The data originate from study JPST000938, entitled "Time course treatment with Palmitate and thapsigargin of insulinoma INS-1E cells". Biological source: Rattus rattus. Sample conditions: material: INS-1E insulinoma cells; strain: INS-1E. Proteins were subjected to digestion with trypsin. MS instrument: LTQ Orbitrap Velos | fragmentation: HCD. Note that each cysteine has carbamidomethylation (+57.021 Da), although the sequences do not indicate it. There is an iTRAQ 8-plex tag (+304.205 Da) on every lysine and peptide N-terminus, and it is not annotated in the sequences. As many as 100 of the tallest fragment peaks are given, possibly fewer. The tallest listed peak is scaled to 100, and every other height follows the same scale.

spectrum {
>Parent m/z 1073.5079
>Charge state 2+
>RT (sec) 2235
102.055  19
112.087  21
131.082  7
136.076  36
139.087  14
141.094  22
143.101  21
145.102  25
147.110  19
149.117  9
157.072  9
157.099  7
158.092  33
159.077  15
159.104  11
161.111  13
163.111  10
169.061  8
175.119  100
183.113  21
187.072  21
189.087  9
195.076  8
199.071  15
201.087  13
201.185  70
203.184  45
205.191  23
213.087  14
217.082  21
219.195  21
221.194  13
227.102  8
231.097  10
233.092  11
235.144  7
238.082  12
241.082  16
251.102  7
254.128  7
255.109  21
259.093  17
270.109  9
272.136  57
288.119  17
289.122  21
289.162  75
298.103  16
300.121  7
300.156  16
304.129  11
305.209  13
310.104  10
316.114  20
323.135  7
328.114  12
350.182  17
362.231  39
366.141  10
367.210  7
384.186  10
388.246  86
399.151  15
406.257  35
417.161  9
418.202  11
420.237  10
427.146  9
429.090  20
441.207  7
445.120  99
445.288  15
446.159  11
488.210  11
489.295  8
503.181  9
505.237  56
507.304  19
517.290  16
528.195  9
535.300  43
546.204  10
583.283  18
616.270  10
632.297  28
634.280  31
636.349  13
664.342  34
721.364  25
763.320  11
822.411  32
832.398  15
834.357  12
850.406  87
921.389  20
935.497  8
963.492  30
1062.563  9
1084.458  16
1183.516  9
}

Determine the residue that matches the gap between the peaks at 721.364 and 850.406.
Delta = 129.042; match: glutamate (E) (residue mass 129.043).

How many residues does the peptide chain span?
Length: 16 residues.

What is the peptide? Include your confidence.
TEEGEIVYSAEESENR
Match probability: 0.99

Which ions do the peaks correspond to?
immonium E at 102.055 | immonium R-NH3 at 112.087 | immonium Y at 136.076 | y1-NH3 at 158.092 | y1 at 175.119 | internal-SAE-H2O at 270.109 | y2-NH3 at 272.136 | internal-SAE at 288.119 | y2 at 289.162 | internal-EEG-H2O at 298.103 | internal-GEI at 300.156 | tag ion at 305.209 | internal-EEG at 316.114 | b1 at 406.257 | internal-SAEE at 417.161 | y3 at 418.202 | y4-NH3 at 488.210 | y4 at 505.237 | a2 at 507.304 | b2-H2O at 517.290 | b2 at 535.300 | y5-H2O at 616.270 | y5 at 634.280 | a3 at 636.349 | b3 at 664.342 | b4 at 721.364 | y6 at 763.320 | a5 at 822.411 | b5-H2O at 832.398 | y7 at 834.357 | b5 at 850.406 | y8 at 921.389 | a6 at 935.497 | b6 at 963.492 | b7 at 1062.563 | y9 at 1084.458 | y10 at 1183.516